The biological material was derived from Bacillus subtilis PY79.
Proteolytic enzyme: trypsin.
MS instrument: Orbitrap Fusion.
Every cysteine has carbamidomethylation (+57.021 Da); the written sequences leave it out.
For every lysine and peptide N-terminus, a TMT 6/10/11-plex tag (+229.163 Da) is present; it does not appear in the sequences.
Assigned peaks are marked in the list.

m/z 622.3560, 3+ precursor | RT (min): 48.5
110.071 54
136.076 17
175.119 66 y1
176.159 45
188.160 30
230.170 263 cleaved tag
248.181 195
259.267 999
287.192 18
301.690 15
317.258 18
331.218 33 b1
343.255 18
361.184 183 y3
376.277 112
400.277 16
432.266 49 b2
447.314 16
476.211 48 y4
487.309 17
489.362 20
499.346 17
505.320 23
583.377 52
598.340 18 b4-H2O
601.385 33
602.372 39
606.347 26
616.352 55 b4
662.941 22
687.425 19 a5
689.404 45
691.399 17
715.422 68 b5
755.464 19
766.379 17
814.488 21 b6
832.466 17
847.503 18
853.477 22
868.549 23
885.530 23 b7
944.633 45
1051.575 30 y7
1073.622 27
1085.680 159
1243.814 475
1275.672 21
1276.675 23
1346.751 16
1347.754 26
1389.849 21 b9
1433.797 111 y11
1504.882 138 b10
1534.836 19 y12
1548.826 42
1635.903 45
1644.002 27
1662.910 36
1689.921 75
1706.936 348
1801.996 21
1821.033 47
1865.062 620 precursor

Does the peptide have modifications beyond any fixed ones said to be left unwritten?
Negative.

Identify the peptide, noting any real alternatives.
TTPSVVAFKDGER [firm, 99%]

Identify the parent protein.
Chaperone protein DnaK (dnaK, A0A059XSW6), residues 19 to 31.

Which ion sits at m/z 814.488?
At m/z 814.488 the ion is b6, which denotes the first 6 residues (TTPSVV), charge 1+.

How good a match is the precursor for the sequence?
Calculated m/z 622.3559 implies an error of +0.1 ppm.